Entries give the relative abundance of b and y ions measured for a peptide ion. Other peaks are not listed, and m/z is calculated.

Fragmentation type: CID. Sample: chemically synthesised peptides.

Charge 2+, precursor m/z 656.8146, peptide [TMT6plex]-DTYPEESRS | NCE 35
    {262.151, 13} <y2>
    {345.197, 38} <b1>
    {349.183, 81} <y3>
    {434.196, 2} <y7^2+>
    {446.245, 25} <b2>
    {478.226, 39} <y4>
    {484.720, 4} <y8^2+>
    {604.293, 79} <b8^2+>
    {607.268, 10} <y5>
    {609.308, 69} <b3>
    {704.321, 34} <y6>
    {706.361, 2} <b4>
    {835.404, 66} <b5>
    {867.384, 13} <y7>
    {964.446, 100} <b6>
    {968.432, 56} <y8>
    {1051.478, 8} <b7>

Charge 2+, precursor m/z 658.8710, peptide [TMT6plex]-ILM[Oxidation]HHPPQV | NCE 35
    {246.145, 2} <y2>
    {343.254, 10} <b1>
    {439.249, 6} <b5^2+>
    {440.250, 100} <y4>
    {456.338, 3} <b2>
    {487.747, 6} <y8^2+>
    {536.302, 4} <b7^2+>
    {577.309, 10} <y5>
    {600.331, 29} <b8^2+>
    {603.374, 5} <b3>
    {714.368, 1} <y6>
    {740.433, 15} <b4>
    {861.404, 1} <y7>
    {877.492, 95} <b5>
    {974.544, 4} <b6>

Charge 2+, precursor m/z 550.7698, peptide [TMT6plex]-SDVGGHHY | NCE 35
    {182.081, 2} <y1>
    {317.202, 2} <b1>
    {319.140, 20} <y2>
    {391.703, 6} <b6^2+>
    {392.672, 2} <y7^2+>
    {432.229, 20} <b2>
    {456.199, 9} <y3>
    {460.233, 100} <b7^2+>
    {513.220, 3} <y4>
    {531.298, 7} <b3>
    {570.242, 2} <y5>
    {588.319, 2} <b4>
    {645.341, 6} <b5>
    {669.310, 11} <y6>
    {782.399, 54} <b6>
    {784.337, 7} <y7>
    {919.458, 2} <b7>

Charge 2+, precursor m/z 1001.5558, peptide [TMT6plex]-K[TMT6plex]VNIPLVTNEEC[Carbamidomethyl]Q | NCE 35
    {307.107, 3} <y2>
    {436.150, 2} <y3>
    {562.384, 9} <b6^2+>
    {565.192, 3} <y4>
    {587.428, 16} <b1>
    {611.918, 20} <b7^2+>
    {662.442, 6} <b8^2+>
    {679.235, 5} <y5>
    {686.497, 16} <b2>
    {719.463, 15} <b9^2+>
    {780.283, 11} <y6>
    {783.985, 42} <b10^2+>
    {800.539, 42} <b3>
    {848.506, 55} <b11^2+>
    {879.351, 10} <y7>
    {913.624, 100} <b4>
    {928.521, 83} <b12^2+>
    {992.435, 13} <y8>
    {1089.488, 47} <y9>
    {1123.760, 27} <b6>
    {1202.572, 4} <y10>
    {1222.829, 50} <b7>
    {1316.615, 4} <y11>
    {1323.876, 12} <b8>
    {1415.683, 2} <y12>
    {1437.919, 5} <b9>
    {1566.962, 6} <b10>
    {1696.005, 7} <b11>

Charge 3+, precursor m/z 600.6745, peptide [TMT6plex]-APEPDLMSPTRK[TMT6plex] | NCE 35
    {301.207, 10} <b1>
    {365.742, 1} <y4^2+>
    {376.276, 3} <y1>
    {409.258, 1} <y5^2+>
    {527.303, 13} <b3>
    {531.321, 100} <y7^2+>
    {532.377, 11} <y2>
    {637.360, 29} <y9^2+>
    {730.477, 1} <y4>
    {739.382, 37} <b5>
    {750.408, 47} <y11^2+>
    {817.509, 1} <y5>
    {852.466, 4} <b6>
    {983.507, 1} <b7>

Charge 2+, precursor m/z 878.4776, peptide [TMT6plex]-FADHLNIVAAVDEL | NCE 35
    {376.171, 1} <y3>
    {520.790, 33} <b7^2+>
    {546.277, 2} <y5>
    {563.303, 5} <b3>
    {570.324, 32} <b8^2+>
    {597.330, 4} <y11^2+>
    {605.843, 70} <b9^2+>
    {617.314, 4} <y6>
    {641.361, 87} <b10^2+>
    {690.362, 2} <y13^2+>
    {690.896, 25} <b11^2+>
    {700.362, 5} <b4>
    {716.383, 3} <y7>
    {748.409, 48} <b12^2+>
    {812.930, 100} <b13^2+>
    {813.446, 38} <b5>
    {829.467, 1} <y8>
    {927.489, 5} <b6>
    {1040.573, 15} <b7>
    {1139.641, 25} <b8>
    {1193.652, 1} <y11>
    {1210.678, 14} <b9>
    {1281.715, 4} <b10>
    {1380.784, 2} <b11>

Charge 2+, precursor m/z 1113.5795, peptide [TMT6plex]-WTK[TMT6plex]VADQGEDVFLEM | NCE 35
    {416.250, 2} <b1>
    {644.377, 3} <b7^2+>
    {672.887, 2} <b8^2+>
    {737.409, 14} <b9^2+>
    {794.922, 98} <b10^2+>
    {844.456, 86} <b11^2+>
    {855.435, 3} <y13^2+>
    {874.555, 9} <b3>
    {882.391, 1} <y7>
    {905.958, 3} <y14^2+>
    {917.991, 91} <b12^2+>
    {939.413, 4} <y8>
    {973.624, 15} <b4>
    {974.533, 70} <b13^2+>
    {1039.054, 100} <b14^2+>
    {1044.661, 8} <b5>
    {1067.471, 14} <y9>
    {1159.688, 30} <b6>
    {1253.535, 3} <y11>
    {1287.746, 5} <b7>
    {1473.810, 3} <b9>
    {1588.837, 3} <b10>
    {1687.906, 3} <b11>

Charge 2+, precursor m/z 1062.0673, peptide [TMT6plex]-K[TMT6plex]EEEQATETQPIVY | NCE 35
    {491.286, 9} <y4>
    {587.428, 3} <b1>
    {619.345, 2} <y5>
    {637.853, 2} <b7^2+>
    {702.375, 12} <b8^2+>
    {716.471, 3} <b2>
    {720.393, 2} <y6>
    {752.898, 11} <b9^2+>
    {816.928, 96} <b10^2+>
    {845.513, 3} <b3>
    {865.454, 15} <b11^2+>
    {921.996, 72} <b12^2+>
    {950.483, 2} <y8>
    {971.530, 100} <b13^2+>
    {974.556, 5} <b4>
    {1021.520, 7} <y9>
    {1102.615, 3} <b5>
    {1173.652, 7} <b6>
    {1274.699, 3} <b7>
    {1403.742, 6} <b8>
    {1504.790, 6} <b9>
    {1632.848, 23} <b10>

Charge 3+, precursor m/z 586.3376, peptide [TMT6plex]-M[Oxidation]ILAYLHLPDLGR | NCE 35
    {230.629, 4} <y4^2+>
    {345.224, 40} <y3>
    {404.227, 21} <y7^2+>
    {460.251, 6} <y4>
    {490.290, 2} <b2>
    {542.301, 6} <y9^2+>
    {544.312, 75} <b7^2+>
    {557.304, 100} <y5>
    {577.819, 8} <y10^2+>
    {600.854, 25} <b8^2+>
    {603.374, 2} <b3>
    {670.388, 33} <y6>
    {674.411, 15} <b4>
    {706.894, 38} <b10^2+>
    {791.947, 2} <b12^2+>
    {807.447, 21} <y7>
    {837.474, 17} <b5>
    {920.531, 2} <y8>
    {950.558, 29} <b6>

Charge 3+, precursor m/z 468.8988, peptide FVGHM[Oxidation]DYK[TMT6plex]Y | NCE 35
    {182.081, 28} <y1>
    {247.144, 14} <b2>
    {270.173, 1} <y2^2+>
    {304.166, 2} <b3>
    {352.147, 4} <b6^2+>
    {409.218, 46} <y4^2+>
    {433.679, 13} <b7^2+>
    {441.224, 20} <b4>
    {482.736, 1} <y5^2+>
    {539.339, 26} <y2>
    {551.265, 1} <y6^2+>
    {579.776, 100} <y7^2+>
    {612.308, 78} <b8^2+>
    {629.310, 16} <y8^2+>
    {702.402, 2} <y3>
    {703.287, 3} <b6>
    {817.429, 1} <y4>
    {964.465, 1} <y5>

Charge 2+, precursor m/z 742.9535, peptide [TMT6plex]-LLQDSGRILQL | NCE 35
    {343.254, 20} <b1>
    {456.338, 15} <b2>
    {486.329, 2} <y4>
    {500.293, 19} <b7^2+>
    {556.835, 6} <b8^2+>
    {584.397, 14} <b3>
    {613.377, 10} <b9^2+>
    {642.430, 2} <y5>
    {677.406, 56} <b10^2+>
    {699.451, 100} <y6>
    {786.456, 96} <b5>
    {843.477, 3} <b6>
    {901.510, 11} <y8>
    {999.578, 2} <b7>
    {1029.569, 15} <y9>
    {1112.662, 2} <b8>
    {1142.653, 24} <y10>
    {1225.747, 4} <b9>

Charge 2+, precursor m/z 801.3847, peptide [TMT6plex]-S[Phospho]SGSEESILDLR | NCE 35
    {288.203, 100} <y2>
    {358.719, 4} <y6^2+>
    {397.169, 20} <b1>
    {403.230, 11} <y3>
    {423.240, 2} <y7^2+>
    {484.201, 5} <b2>
    {487.761, 9} <y8^2+>
    {516.314, 16} <y4>
    {531.277, 7} <y9^2+>
    {541.222, 6} <b3>
    {559.788, 9} <y10^2+>
    {603.304, 5} <y11^2+>
    {628.254, 10} <b4>
    {629.398, 13} <y5>
    {716.430, 82} <y6>
    {757.297, 54} <b5>
    {845.473, 18} <y7>
    {886.339, 26} <b6>
    {973.371, 5} <b7>
    {974.515, 12} <y8>
    {1061.547, 12} <y9>
    {1086.455, 11} <b8>
    {1118.569, 9} <y10>
    {1199.539, 21} <b9>
    {1205.601, 35} <y11>
    {1314.566, 93} <b10>
    {1427.650, 13} <b11>

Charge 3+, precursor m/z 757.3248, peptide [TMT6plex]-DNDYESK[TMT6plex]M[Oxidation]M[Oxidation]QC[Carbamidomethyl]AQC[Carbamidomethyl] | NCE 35
    {307.107, 5} <y2>
    {345.197, 4} <b1>
    {378.144, 4} <y3>
    {538.175, 8} <y4>
    {574.267, 4} <b3>
    {655.835, 33} <b7^2+>
    {659.285, 4} <y8^2+>
    {666.233, 5} <y5>
    {702.801, 28} <y9^2+>
    {729.353, 24} <b8^2+>
    {767.322, 1} <y10^2+>
    {802.870, 13} <b9^2+>
    {813.269, 4} <y6>
    {848.854, 3} <y11^2+>
    {866.373, 44} <b5>
    {906.367, 4} <y12^2+>
    {946.915, 35} <b11^2+>
    {953.405, 4} <b6>
    {960.304, 9} <y7>
    {963.389, 3} <y13^2+>
    {982.434, 69} <b12^2+>
    {1046.463, 100} <b13^2+>

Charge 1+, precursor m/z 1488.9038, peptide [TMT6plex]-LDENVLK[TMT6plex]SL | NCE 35
    {458.281, 6} <b2>
    {576.392, 9} <y3>
    {587.324, 5} <b3>
    {689.476, 12} <y4>
    {701.367, 14} <b4>
    {788.544, 5} <y5>
    {800.435, 22} <b5>
    {902.587, 11} <y6>
    {913.519, 25} <b6>
    {1031.630, 38} <y7>
    {1146.657, 15} <y8>
    {1270.777, 100} <b7>
    {1357.809, 29} <b8>